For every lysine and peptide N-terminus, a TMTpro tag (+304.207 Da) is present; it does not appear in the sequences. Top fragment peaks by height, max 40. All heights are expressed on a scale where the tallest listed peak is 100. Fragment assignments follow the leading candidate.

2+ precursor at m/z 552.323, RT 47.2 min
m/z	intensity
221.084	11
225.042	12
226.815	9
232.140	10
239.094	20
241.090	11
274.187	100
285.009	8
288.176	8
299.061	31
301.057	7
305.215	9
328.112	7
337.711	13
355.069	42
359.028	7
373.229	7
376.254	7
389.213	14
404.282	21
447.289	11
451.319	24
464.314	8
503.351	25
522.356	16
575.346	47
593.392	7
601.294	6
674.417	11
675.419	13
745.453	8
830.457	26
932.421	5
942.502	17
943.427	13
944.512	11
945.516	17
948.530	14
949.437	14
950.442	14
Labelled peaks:
- y2 +VR, 274.187
- y3 +D, 389.213
- y5 +PD, 601.294
- b1 +V, 404.282
- b2 +V, 503.351
- b5 +PDD, 830.457
- PDD internal, 328.112
- intact tag, 305.215
Putative peptide: VVPDDVR (high, 90%)
Modifications: only the fixed ones; Molecular formula: C42[13C]7H83N11[15N]2O15; Intensity explained: 31%; Bond coverage: 4 of 6; Observed mass: 1102.631 Da; Order not fixed by the main ion series: P3-D4, V6-R7

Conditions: enzyme=trypsin. The mass spectrometer was Orbitrap Fusion Lumos.